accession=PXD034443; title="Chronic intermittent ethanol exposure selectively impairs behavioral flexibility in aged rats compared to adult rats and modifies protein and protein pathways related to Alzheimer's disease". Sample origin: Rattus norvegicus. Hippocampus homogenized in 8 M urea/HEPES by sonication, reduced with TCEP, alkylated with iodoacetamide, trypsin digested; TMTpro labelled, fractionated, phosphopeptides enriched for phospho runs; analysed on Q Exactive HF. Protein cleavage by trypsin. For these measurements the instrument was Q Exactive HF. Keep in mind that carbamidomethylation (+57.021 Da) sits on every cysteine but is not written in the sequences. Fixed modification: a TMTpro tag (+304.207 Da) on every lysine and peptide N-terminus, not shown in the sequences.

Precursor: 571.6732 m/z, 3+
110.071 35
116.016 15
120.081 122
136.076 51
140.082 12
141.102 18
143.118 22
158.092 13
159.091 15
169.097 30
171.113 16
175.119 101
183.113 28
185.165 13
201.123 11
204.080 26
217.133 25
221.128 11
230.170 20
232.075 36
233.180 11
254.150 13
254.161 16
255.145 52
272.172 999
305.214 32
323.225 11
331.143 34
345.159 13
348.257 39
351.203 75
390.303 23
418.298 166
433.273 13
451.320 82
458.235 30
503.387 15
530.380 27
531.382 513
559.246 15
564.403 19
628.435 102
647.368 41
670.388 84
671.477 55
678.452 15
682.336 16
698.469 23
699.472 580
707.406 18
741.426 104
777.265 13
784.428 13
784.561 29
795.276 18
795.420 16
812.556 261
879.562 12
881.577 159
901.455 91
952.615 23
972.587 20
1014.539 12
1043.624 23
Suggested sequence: LLPALCAVLADPR - 99%
Modified residues: only the fixed ones
Formula: C71[13C]7H134N18[15N]2O20S
Intensity explained: 77%
Bonds covered: 10 of 12
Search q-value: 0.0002
Protein's organism: Rattus norvegicus
Observed mass: 1711.998 Da
Residues the ladder does not order: V8-L9, A10-D11
Matched peaks:
110.071 35 ?
116.016 15 ?
120.081 122 ?
136.076 51 ?
140.082 12 ?
141.102 18 PA-CO internal
143.118 22 AV-CO internal
158.092 13 y1-NH3
159.091 15 ?
169.097 30 PA internal
171.113 16 AV internal
175.119 101 y1
183.113 28 ?
185.165 13 ?
201.123 11 ?
204.080 26 CA-CO internal
217.133 25 ?
221.128 11 ?
230.170 20 ?
232.075 36 CA internal
233.180 11 ?
254.150 13 ?
254.161 16 y2-H2O
255.145 52 y2-NH3
272.172 999 y2
305.214 32 tag ion
323.225 11 ?
331.143 34 CAV internal
345.159 13 ALC internal
348.257 39 ?
351.203 75 ?
390.303 23 a1
418.298 166 b1
433.273 13 ?
451.320 82 ?
458.235 30 y4
503.387 15 a2
530.380 27 ?
531.382 513 b2
559.246 15 ?
564.403 19 ?
628.435 102 b3
647.368 41 ?
670.388 84 y6
671.477 55 a4
678.452 15 ?
682.336 16 ?
698.469 23 ?
699.472 580 b4
707.406 18 ?
741.426 104 y7
777.265 13 ?
784.428 13 ?
784.561 29 a5
795.276 18 ?
795.420 16 ?
812.556 261 b5
879.562 12 ?
881.577 159 ?
901.455 91 y8
952.615 23 ?
972.587 20 b6
1014.539 12 y9
1043.624 23 b7